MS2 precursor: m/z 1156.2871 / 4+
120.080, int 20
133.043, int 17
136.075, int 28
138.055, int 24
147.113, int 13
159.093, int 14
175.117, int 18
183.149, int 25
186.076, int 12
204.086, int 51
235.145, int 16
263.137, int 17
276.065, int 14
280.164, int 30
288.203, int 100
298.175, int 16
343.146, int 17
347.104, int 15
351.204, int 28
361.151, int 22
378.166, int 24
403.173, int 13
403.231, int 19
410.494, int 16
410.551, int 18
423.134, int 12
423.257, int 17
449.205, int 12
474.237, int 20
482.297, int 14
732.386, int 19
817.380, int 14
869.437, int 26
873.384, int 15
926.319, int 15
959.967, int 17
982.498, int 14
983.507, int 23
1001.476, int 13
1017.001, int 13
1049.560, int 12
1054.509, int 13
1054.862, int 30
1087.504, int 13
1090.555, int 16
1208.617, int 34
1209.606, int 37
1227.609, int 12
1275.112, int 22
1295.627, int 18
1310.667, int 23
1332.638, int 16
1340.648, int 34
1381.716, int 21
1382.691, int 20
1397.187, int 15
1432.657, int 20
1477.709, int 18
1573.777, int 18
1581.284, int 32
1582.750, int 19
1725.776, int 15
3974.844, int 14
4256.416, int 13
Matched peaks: 175.117 y(1); 288.203 y(2); 403.231 y(3); 732.386 y(6); 869.437 y(7); 1208.617 y(10); 1295.627 y(11); 959.967 y(17)++; 1275.112 y(22)++; 1340.648 y(23)++; 1397.187 y(24)++; 1581.284 y(28)++; 1054.509 y(28)+++; 263.137 b(2); 378.166 b(3); 449.205 b(4); 926.319 b(8); 1209.606 y(21)-NH3++; 235.145 a(2); 280.164 PLS-H2O internal; 298.175 PLS internal; 423.134 FDC(cam) internal; 482.297 PLSAL internal; 120.080 imm. F; 133.043 imm. C(cam); 136.075 imm. Y
Call: VYDAC(cam)MDAFDC(cam)LPLSALMNQQFLC(cam)VHGGLSPEIHTLDDIR, 90%
Formula: C200H309N53O63S5; Mass error: -0.3 ppm; Cleavages seen: 16 of 39; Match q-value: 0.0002; From protein: Serine/threonine-protein phosphatase (DPMN_027203, A0A9D4LSF6)

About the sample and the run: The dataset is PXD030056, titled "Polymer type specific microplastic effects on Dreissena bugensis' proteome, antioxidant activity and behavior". The sample derives from Dreissena rostriformis bugensis. Experimental condition: material: digestive gland. enzyme=trypsin. Spectra from Q Exactive HF-X.